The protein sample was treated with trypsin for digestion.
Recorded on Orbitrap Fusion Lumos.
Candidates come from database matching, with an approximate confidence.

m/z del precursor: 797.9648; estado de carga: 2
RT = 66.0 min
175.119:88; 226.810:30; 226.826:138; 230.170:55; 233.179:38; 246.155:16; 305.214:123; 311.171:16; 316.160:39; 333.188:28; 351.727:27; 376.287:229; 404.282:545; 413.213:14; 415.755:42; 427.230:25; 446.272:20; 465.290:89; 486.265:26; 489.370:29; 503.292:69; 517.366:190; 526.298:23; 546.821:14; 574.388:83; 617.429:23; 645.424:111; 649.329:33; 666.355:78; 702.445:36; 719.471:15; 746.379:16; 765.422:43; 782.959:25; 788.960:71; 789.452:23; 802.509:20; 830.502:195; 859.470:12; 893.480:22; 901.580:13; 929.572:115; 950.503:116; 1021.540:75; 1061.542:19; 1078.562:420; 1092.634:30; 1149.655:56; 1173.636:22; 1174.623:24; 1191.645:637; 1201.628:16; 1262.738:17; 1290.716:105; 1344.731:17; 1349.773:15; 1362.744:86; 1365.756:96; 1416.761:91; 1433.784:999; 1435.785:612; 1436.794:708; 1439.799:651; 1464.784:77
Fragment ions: 175.119 is y1, 246.155 is y2, 305.214 is intact tag, 316.160 is y3-17, 333.188 is y3, 376.287 is a1, 404.282 is b1, 446.272 is y4, 486.265 is y5-17, 489.370 is a2, 503.292 is y5, 517.366 is b2, 574.388 is b3, 617.429 is a4, 645.424 is b4, 649.329 is y6-17, 666.355 is y6, 702.445 is b5, 765.422 is y7, 788.960 is precursor-18^2, 789.452 is precursor-17^2, 802.509 is a6, 830.502 is b6, 893.480 is y8, 901.580 is a7, 929.572 is b7, 950.503 is y9, 1021.540 is y10, 1061.542 is y11-17, 1078.562 is y11, 1092.634 is b8, 1149.655 is b9, 1173.636 is y12-18, 1174.623 is y12-17, 1191.645 is y12, 1262.738 is b10, 1349.773 is b11
Proposed peptides:
1. (tmtpro)-VIGAGQVYGLSAR [0.99]
Modifications: a TMTpro tag on the N-terminus
Formula: C65[13C]7H120N18[15N]2O20
Error: -0.8 ppm
Bonds covered: 12 of 12
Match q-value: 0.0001
Stretches of unproven order: none